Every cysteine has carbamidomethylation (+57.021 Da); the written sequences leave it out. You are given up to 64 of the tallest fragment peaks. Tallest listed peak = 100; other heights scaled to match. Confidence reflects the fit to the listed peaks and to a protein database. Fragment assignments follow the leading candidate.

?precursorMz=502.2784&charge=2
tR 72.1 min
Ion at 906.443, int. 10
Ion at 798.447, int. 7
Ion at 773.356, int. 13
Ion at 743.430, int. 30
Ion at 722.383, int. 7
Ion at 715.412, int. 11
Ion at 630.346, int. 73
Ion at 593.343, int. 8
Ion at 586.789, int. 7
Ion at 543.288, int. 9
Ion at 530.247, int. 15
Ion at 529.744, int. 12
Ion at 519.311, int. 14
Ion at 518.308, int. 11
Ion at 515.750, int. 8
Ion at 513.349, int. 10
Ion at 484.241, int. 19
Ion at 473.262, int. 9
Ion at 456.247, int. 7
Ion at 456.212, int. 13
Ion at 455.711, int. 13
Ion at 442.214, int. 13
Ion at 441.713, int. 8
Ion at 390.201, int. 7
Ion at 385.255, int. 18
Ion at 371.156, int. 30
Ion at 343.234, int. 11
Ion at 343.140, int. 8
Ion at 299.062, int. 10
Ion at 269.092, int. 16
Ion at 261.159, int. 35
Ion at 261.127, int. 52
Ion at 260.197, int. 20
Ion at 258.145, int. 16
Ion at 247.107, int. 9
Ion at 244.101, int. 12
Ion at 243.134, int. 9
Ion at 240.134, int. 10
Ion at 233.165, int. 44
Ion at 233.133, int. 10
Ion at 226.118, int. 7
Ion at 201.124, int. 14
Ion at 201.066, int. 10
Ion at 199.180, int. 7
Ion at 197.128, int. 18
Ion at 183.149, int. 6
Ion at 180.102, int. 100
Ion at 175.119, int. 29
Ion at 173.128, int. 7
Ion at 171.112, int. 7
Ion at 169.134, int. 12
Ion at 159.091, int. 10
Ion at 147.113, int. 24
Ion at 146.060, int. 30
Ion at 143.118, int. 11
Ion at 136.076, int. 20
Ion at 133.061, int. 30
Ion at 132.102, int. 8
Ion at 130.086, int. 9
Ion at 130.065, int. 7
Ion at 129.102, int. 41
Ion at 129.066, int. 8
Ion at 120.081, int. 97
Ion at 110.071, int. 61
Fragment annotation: y1 +K at 147.113; y2 +L at 260.197; y6 at 630.346; y7 +I at 743.430; b2 +LM[+15.9949] at 261.127; y1-H2O at 129.102; y1-NH3 at 130.086; y5-H2O^2+ at 258.145; b2-CH4SO at 197.128; a2 at 233.133
Likeliest peptide: LM[+15.9949]IPSADLK (0.99)
Modifications: oxidation on M2 | Theoretical neutral mass: 1002.5420 Da | Share of listed intensity explained: 24% | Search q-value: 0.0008 | Source protein: Transporter (SLC6A11, E1BPI1) | Position in protein: 585-593 | Species: Bos taurus

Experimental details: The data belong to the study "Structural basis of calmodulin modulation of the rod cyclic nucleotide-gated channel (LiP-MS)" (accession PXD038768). Sample source (organism): Bos taurus. Limited proteolysis coupled to mass spectrometry (LiP-MS) was used to map structural changes in the rod cyclic nucleotide-gated channel when it binds calmodulin, directly in native bovine rod outer segment membranes. Membrane suspensions were incubated with increasing amounts of calmodulin (0-3 ug) and briefly digested with proteinase K (LiP), or mock-treated with water as trypsin-only controls, in quadruplicates. Recorded for this sample: material: rod outer segment membranes. Proteolytic enzyme: trypsin. Mass spectrometer Orbitrap Exploris 480, fragmentation HCD.